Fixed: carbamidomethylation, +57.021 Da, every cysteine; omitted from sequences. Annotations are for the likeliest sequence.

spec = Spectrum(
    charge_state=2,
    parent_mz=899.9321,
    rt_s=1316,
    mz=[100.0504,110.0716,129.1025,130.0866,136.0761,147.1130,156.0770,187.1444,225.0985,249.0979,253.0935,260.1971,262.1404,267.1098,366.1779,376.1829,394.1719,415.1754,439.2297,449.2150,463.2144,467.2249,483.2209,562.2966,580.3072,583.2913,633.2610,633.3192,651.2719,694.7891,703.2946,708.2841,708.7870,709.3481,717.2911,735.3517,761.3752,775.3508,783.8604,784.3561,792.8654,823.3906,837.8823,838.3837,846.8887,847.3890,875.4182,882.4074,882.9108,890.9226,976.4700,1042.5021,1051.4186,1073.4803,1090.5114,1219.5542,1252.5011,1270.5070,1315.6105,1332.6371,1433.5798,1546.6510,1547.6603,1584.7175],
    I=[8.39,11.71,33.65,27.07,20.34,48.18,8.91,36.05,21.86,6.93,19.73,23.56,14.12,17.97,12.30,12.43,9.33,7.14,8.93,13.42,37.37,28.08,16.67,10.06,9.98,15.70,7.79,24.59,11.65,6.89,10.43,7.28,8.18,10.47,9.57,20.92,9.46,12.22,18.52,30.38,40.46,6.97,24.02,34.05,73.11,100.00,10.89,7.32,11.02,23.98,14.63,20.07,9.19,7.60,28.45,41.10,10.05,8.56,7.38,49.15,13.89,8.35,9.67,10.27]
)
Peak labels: 147.11: y1 +K; 262.14: y2 +D; 376.18: y3 +N; 463.21: y4 +S; 633.32: y6 +GL; 761.38: y7 +Q; 875.42: y8 +N; 976.47: y9 +T; 1090.51: y10 +N; 1219.55: y11 +E; 1332.64: y12 +L; 735.35: y13^2 +H; 1584.72: y14 +N(+0.98); 792.87: y14^2; 467.22: b4; 580.31: b5 +L; 709.35: b6 +E; 823.39: b7 +N; 129.10: y1-H2O; 130.09: y1-NH3; 1073.48: y10-NH3; 1315.61: y12-NH3; 783.86: y14-H2O^2; 784.36: y14-NH3^2; 449.22: b4-H2O; 562.30: b5-H2O; 187.14: a2; 439.23: a4; 890.92: p-H2O^2; 225.10: N(+0.98)H-CO internal; 253.09: N(+0.98)H internal; 366.18: IN(+0.98)H internal; 110.07: Imm-H
Proposed peptide: TIN(+0.98)HLENTNQGLSNDK (0.99)
Formula: C73H119N23O30; Error: +0.2 ppm; Share of listed intensity explained: 57%; Cleavages seen: 13 of 15; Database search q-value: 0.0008

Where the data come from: The sample under study is from Actinia fragacea. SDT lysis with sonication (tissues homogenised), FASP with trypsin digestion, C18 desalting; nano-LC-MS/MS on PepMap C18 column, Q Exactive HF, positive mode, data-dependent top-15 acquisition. Conditions of this sample: extract: SDT buffer protein extract, trypsin digest. Cleavage enzyme: trypsin. Setup: Q Exactive HF, HCD.